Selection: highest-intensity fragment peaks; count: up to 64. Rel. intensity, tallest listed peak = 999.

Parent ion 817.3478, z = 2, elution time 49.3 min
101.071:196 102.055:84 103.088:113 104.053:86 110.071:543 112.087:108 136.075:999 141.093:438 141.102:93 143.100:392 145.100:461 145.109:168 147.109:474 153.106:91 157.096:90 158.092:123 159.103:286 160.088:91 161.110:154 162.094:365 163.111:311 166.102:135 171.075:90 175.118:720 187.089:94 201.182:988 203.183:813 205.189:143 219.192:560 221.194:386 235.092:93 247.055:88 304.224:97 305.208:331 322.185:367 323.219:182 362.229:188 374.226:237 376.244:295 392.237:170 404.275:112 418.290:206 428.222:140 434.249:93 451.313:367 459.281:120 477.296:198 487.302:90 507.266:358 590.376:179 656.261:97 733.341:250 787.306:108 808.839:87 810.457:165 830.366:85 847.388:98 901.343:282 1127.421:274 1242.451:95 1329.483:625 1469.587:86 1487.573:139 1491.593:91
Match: [iTRAQ8plex]-SDC[Methylthio]MNPC[Methylthio]LAQR
Match confidence: 0.99
PTMs: an iTRAQ 8-plex tag on the N-terminus, methylthio (MMTS) blocking on C3 and methylthio (MMTS) blocking on C7
Precursor error: -2.9 ppm
Explained intensity: 22%
Backbone bonds with an ion: 7 of 10
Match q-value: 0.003
Identified fragments:
101.071	Q immonium
104.053	M immonium
112.087	R-NH3 immonium
158.092	y1-NH3
175.118	y1
305.208	whole tag
392.237	b1
487.302	y4
507.266	b2
656.261	b3
733.341	y6
787.306	b4
808.839	p-NH3(2+)
830.366	y7-NH3
847.388	y7
901.343	b5
1127.421	y9
1242.451	y10

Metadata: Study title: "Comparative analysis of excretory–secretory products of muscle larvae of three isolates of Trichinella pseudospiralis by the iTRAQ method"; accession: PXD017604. The sample was sourced from Trichinella pseudospiralis. Sample details: material: excretory-secretory products of muscle larvae; time: muscle larva stage; isolates mixed: USA, Australia, Russia (2 channels each). Peptides were generated by digestion with trypsin. The spectra were recorded on Q Exactive.